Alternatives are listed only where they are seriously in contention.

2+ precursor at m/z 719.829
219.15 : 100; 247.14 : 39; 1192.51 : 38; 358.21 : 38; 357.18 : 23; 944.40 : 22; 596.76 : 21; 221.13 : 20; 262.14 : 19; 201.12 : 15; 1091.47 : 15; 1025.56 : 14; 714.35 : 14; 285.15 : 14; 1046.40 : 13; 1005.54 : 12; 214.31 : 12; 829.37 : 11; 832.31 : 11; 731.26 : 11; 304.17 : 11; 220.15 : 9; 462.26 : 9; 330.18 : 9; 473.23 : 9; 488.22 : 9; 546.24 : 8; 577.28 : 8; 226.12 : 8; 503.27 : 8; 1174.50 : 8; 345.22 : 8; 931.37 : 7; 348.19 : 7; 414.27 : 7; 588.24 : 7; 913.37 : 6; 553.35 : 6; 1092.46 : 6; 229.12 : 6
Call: FVTFDDHDTVDK [99%]
Modifications: none | Formula: C64H91N15O23 | Matched intensity: 54% | Bond coverage: 8 of 11 | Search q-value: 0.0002 | Neutral mass: 1437.643 Da | Order taken from the database: F1-V2, T9-V10, D11-K12
Marked peaks:
| m/z | ion |
|---|---|
| 219.15 | a2 |
| 247.14 | b2 |
| 262.14 | y2 |
| 330.18 | b3-H2O |
| 348.19 | b3 |
| 462.26 | y4 |
| 546.24 | y9++ |
| 577.28 | y5 |
| 588.24 | y10-NH3++ |
| 596.76 | y10++ |
| 714.35 | y6 |
| 829.37 | y7 |
| 944.40 | y8 |
| 1091.47 | y9 |
| 1174.50 | y10-H2O |
| 1192.51 | y10 |

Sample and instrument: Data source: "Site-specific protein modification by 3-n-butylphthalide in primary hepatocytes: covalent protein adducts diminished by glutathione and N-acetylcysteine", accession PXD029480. The sample was prepared from Rattus norvegicus. The study compares the hepatotoxicity of 3-n-butylphthalide and its major metabolites in primary human and rat hepatocytes, and maps covalent protein adducts formed by the reactive metabolite 3-OH-NBP. It also tests whether glutathione or N-acetylcysteine reduces these adducts. The single deposited run appears to be a control sample from rat hepatocytes. The digest was prepared with trypsin. Measurements were performed with Q Exactive HF-X as the instrument.